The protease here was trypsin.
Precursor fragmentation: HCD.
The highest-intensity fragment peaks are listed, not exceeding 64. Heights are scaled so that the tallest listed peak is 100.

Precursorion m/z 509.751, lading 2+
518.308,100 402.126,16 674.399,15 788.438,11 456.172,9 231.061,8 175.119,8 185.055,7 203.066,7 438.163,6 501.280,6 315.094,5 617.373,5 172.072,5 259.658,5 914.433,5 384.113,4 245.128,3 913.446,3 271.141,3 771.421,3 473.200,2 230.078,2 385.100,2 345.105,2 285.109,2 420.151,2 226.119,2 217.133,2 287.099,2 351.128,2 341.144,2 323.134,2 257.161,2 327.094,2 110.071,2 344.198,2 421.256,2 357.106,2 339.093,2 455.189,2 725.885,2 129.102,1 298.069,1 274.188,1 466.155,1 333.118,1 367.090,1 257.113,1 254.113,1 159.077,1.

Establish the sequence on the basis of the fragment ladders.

With a charge of 2+, the precursor at m/z 509.751 amounts to 1017.487 Da as a neutral molecule.

Take water plus a proton (19.018) as the start and read the y series from the C-terminus:
y1 175.119: +156.101 = R
y2 274.188: +99.069 = V
y3 421.256: +147.068 = F
y4 518.308: +97.052 = P
y5 617.373: +99.065 = V
y6 674.399: +57.026 = G
y7 788.438: +114.039 = N
Last y -> MH+ (whole peptide): 230.06 = possibly D + D

b series, N-terminal residue first, counted from a proton (1.007):
b2 231.061: +230.054 = possibly D + D
b3 345.105: +114.044 = N
b4 402.126: +57.021 = G

What the steps support is {230.054}NGVPFVR; they leave the rest open.

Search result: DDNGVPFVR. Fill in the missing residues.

DD weighs 230.054, for the gap of 230.054.
Its calculated mass is 1017.488 Da, and the precursor gives 1017.487.

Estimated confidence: confident, 99%
Labelled peaks: y_4 = 518.31 | b_4 = 402.13 | y_6 = 674.40 | y_7 = 788.44 | b_2 = 231.06 | y_1 = 175.12 | a_2 = 203.07 | y_4-NH3 = 501.28 | y_5 = 617.37 | internal NG = 172.07 | y_4²⁺ = 259.66 | b_4-H2O = 384.11 | internal PF = 245.13 | internal NGV = 271.14 | y_7-NH3 = 771.42 | internal DN = 230.08 | b_4-NH3 = 385.10 | b_3 = 345.11 | internal PF-CO = 217.13 | internal DNG = 287.10 | y_2-NH3 = 257.16 | b_3-H2O = 327.09 | internal VPF = 344.20 | y_3 = 421.26 | y_2 = 274.19